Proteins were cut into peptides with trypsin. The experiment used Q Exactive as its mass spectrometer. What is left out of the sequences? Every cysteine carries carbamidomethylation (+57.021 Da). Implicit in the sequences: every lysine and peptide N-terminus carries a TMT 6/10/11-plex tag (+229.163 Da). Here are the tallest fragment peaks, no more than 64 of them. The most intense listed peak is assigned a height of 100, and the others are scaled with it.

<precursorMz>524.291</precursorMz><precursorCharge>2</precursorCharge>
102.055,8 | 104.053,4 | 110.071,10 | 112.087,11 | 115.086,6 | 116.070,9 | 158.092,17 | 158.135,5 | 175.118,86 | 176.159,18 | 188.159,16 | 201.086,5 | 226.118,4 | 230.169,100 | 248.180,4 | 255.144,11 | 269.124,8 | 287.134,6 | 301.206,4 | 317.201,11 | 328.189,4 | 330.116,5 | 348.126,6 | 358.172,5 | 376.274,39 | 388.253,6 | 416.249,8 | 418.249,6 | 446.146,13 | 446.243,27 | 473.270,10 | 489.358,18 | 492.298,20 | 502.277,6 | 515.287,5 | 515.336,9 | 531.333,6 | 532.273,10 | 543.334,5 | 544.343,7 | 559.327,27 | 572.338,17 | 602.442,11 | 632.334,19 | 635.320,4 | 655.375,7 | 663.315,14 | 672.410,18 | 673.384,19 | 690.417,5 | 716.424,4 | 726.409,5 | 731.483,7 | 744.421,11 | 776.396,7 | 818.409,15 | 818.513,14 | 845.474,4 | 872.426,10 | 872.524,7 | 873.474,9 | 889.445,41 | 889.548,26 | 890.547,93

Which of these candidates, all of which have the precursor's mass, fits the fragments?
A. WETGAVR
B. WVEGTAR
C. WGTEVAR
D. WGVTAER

Option D: WGVTAER. b and y ions matched: 4 for A, 4 for B, 5 for C and 7 for D.

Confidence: 0.99
Fragment assignments: y1 175.118, y6 632.334, b1 416.249, b2 473.270, b3 572.338, b4 673.384, b5 744.421, y1-NH3 158.092, y2-NH3 287.134, y3-NH3 358.172, b4-H2O 655.375, b5-H2O 726.409, a1 388.253, a3 544.343, a5 716.424, parent-H2O++ 515.287, E immonium 102.055, R-NH3 immonium 112.087, tag ion 230.169